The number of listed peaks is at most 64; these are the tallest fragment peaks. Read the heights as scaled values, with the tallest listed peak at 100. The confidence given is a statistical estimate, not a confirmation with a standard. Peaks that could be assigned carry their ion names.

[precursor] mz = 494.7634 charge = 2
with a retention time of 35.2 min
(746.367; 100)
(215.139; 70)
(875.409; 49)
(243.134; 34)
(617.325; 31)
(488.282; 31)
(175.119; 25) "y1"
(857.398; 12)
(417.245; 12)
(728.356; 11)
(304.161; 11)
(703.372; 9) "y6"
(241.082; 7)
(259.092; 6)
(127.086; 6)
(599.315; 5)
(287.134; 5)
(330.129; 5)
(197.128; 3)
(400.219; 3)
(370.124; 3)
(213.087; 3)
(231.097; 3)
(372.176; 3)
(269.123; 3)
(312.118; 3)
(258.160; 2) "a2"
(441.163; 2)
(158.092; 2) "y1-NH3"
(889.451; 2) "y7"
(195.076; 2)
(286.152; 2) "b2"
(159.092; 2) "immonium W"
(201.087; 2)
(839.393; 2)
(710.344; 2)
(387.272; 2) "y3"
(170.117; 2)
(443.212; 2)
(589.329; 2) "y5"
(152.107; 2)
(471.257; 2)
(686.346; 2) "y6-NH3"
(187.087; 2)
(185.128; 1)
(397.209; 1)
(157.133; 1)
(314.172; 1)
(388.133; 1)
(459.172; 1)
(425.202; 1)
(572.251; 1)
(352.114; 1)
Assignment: VWNSDLVR
How sure: high
Formula: C44H69N13O13
Mass error: -1.5 ppm
Bonds covered: 5 of 7
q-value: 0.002
Neutral mass: 987.512 Da
Residues the ladder does not order: S4-D5, L6-V7

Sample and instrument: Recorded for this sample: organism: Metallosphaera javensis and Candidatus Micrarchaeota ARM-1; material: whole cells; treatment: co-culture with symbiont ARM-1. Proteins were proteolysed with trypsin. MS/MS on Orbitrap Exploris 480, fragmentation by HCD.